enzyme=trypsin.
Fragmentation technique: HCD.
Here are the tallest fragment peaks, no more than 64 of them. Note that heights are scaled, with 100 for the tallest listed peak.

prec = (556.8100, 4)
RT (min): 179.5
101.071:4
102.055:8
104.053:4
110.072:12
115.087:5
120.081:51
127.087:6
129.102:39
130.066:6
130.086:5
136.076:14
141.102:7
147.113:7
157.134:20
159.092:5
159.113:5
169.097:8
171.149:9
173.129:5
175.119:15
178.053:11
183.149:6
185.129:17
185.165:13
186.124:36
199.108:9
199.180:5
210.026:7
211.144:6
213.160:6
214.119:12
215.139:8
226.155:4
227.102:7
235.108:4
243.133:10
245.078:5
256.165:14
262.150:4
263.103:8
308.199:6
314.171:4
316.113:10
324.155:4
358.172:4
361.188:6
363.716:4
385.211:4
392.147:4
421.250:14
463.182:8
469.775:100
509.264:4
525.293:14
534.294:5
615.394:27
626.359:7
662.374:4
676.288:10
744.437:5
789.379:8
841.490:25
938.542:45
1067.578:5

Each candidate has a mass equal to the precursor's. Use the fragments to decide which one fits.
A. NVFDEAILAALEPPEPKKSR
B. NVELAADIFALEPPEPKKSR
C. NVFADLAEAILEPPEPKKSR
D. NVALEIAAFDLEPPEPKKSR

It is A, NVFDEAILAALEPPEPKKSR. In terms of matched b and y ions, the counts are 16 for A, 13 for B, 13 for C and 12 for D.

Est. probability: 90%
Annotated peaks: 175.12: y1+ | 262.15: y2+ | 615.39: y5+ | 308.20: y5++ | 744.44: y6+ | 841.49: y7+ | 421.25: y7++ | 938.54: y8+ | 469.78: y8++ | 1067.58: y9+ | 534.29: y9++ | 626.36: y11++ | 214.12: b2+ | 361.19: b3+ | 676.29: b6+ | 789.38: b7+ | 363.72: y6-H2O++ | 525.29: y9-H2O++ | 186.12: a2+ | 157.13: int. AI-CO | 185.13: int. AI | 199.11: int. EP-CO | 215.14: int. LE-CO | 226.16: int. PK | 227.10: int. EP | 235.11: int. FD-CO | 243.13: int. LE | 245.08: int. DE | 256.17: int. LAA | 263.10: int. FD | 314.17: int. EAI | 316.11: int. DEA | 324.16: int. EPP | 385.21: int. AALE | 392.15: int. FDE | 463.18: int. FDEA | 102.06: imm(E) | 120.08: imm(F)